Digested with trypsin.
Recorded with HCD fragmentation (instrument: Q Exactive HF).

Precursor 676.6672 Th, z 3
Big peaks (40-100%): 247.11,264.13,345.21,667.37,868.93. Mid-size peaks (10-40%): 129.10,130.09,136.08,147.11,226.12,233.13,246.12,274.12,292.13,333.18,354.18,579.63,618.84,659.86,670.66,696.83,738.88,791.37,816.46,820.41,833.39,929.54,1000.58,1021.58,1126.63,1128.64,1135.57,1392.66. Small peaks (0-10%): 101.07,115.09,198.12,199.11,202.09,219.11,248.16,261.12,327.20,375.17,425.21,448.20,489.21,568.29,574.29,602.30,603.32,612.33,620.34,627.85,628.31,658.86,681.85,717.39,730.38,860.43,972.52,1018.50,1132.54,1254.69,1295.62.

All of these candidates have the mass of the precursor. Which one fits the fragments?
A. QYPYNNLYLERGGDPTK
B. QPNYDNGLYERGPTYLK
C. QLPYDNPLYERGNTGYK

Candidate A.

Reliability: 99%
Peak annotations: y3 345.21, y15^2+ 868.93, a2 264.13, y1 147.11, b14-H2O^2+ 833.39, y15^3+ 579.63, b2-H2O 274.12, y13^2+ 738.88, y14^2+ 820.41, imm(Y) 136.08, y1-H2O 129.10, b2 292.13, y10 1135.57, p-H2O^3+ 670.66, y1-NH3 130.09, y15-NH3^2+ 860.43, y6 574.29, y2 248.16, int(PYN) 375.17, a1 101.07, y12^2+ 681.85, y9 972.52, int(PYNNL) 602.30, int(PYNN) 489.21, y3-H2O 327.20, y7 730.38, y10^2+ 568.29